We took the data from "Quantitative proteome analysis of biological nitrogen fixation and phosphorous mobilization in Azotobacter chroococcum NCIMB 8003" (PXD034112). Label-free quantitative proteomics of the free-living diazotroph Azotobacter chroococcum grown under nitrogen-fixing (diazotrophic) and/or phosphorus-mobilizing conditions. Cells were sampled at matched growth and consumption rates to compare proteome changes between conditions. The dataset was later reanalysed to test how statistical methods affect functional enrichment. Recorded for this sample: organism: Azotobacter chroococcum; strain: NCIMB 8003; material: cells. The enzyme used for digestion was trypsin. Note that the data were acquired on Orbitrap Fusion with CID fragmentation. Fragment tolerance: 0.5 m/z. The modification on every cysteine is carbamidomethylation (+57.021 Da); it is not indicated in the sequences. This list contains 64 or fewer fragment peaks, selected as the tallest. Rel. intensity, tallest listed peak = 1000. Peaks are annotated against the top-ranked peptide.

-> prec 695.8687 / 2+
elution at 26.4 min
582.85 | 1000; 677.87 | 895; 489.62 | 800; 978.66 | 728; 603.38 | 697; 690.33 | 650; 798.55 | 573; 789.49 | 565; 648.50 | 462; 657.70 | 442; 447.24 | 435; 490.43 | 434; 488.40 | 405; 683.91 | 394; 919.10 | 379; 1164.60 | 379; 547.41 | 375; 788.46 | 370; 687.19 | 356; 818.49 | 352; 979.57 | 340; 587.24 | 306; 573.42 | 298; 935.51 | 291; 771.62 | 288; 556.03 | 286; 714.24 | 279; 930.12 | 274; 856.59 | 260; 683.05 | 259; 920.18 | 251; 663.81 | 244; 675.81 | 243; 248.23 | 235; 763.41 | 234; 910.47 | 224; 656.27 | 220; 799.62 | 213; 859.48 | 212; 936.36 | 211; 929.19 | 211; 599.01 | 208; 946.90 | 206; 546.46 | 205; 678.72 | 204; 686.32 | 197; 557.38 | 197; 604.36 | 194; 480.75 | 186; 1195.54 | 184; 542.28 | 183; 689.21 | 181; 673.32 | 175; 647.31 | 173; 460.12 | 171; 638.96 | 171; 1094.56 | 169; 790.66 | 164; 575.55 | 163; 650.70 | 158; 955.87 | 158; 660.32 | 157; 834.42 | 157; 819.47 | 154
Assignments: y5 (447.24), y6 (546.46), y11^2+ (547.41), b5 (573.42), y12^2+ (582.85), y7 (603.38), y7 13C (604.36), precursor-H2O^2+ (687.19), y8 (690.33), b7 (788.46), y9 (818.49), y9 13C (819.47), y10 (978.66), y10 13C (979.57), y12 (1164.60)
Putative peptide: LIADCKSGVSGAGR (99%)
Formula: C56H99N19O20S; Bond coverage: 8 of 13; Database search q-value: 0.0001